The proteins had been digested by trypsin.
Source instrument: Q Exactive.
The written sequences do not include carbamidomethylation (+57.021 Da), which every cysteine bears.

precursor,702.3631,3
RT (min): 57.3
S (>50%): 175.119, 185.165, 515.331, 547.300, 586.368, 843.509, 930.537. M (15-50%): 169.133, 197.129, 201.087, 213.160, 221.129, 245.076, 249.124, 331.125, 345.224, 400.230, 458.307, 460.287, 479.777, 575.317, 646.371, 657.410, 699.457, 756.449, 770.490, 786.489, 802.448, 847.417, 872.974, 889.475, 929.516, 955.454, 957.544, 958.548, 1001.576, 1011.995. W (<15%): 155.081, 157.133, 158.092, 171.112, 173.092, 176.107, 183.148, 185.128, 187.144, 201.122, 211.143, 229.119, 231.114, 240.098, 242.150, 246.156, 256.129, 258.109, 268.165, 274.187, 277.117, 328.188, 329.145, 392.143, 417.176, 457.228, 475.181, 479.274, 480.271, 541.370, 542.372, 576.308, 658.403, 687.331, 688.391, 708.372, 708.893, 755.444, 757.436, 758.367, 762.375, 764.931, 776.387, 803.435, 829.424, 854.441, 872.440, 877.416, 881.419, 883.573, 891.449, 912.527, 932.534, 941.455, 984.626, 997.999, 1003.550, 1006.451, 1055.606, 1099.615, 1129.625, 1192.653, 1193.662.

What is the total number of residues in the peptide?
21 residues long.

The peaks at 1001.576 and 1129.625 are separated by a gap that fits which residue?
A gap of 128.049 fits glutamine (Q), residue mass 128.059.

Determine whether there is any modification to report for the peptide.
No, none.

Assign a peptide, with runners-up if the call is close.
IVDEFTAAEQASGSLAGLVAR
Estimated probability: 0.90

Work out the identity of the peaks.
158.092 is y1-NH3, 175.119 is y1, 185.165 is a2, 213.160 is b2, 242.150 is int(LAG), 246.156 is y2, 328.188 is b3, 329.145 is int(AEQ), 345.224 is y3, 392.143 is int(DEF), 457.228 is b4, 458.307 is y4, 515.331 is y5, 586.368 is y6, 687.331 is b6-H2O, 699.457 is y7, 758.367 is b7-H2O, 776.387 is b7, 786.489 is y8, 829.424 is b8-H2O, 843.509 is y9, 847.417 is b8, 889.475 is y18(2+), 912.527 is y10-H2O, 930.537 is y10, 1001.576 is y11, 1129.625 is y12